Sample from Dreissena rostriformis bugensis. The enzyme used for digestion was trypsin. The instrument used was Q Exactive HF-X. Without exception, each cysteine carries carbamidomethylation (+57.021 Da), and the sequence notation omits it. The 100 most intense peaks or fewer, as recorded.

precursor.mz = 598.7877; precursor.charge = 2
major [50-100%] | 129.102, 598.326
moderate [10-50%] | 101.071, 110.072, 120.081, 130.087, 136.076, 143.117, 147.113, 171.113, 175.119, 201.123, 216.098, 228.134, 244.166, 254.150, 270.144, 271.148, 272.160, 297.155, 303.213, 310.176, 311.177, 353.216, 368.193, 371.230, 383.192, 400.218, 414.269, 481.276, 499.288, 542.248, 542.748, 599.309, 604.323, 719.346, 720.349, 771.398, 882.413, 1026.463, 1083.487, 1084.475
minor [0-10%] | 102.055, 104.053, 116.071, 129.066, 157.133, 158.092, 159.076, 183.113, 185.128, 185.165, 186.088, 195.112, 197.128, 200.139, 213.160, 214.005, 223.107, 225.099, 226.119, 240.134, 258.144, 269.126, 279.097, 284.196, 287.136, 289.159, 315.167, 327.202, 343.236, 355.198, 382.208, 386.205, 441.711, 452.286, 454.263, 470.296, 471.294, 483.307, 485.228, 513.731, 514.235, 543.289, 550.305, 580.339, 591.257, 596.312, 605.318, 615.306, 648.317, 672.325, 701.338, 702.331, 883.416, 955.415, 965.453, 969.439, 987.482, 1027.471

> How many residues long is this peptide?
10 residues long.

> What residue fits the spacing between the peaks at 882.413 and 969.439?
The difference is 87.026, which corresponds to serine (S), residue mass 87.032.

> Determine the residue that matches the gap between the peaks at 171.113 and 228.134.
The match is glycine (G): gap 57.021, residue mass 57.021.

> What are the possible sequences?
{"LGGSYDWDRK": "99%"}

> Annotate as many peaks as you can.
147.11 = y1; 303.21 = y2; 604.32 = y4; 719.35 = y5; 882.41 = y6; 441.71 = y6^2+; 969.44 = y7; 485.23 = y7^2+; 1026.46 = y8; 513.73 = y8^2+; 1083.49 = y9; 542.25 = y9^2+; 171.11 = b2; 228.13 = b3; 315.17 = b4; 129.10 = y1-18; 130.09 = y1-17; 701.34 = y5-18; 702.33 = y5-17; 297.16 = b4-18; 143.12 = a2; 200.14 = a3; 136.08 = imm(Y); 542.75 = y9^2+ M+1; 720.35 = y5 M+1; 883.42 = y6 M+1; 1027.47 = y8 M+1

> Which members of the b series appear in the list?
b2, b3 and b4.

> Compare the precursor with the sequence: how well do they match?
Against the calculated m/z of 598.7884, the error is -1.1 ppm.

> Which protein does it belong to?
Valine--tRNA ligase (DPMN_092184, A0A9D4R1F4, Dreissena polymorpha), residues 231 to 240.

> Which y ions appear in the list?
y1, y2, y4, y5, y6, y7, y8 and y9.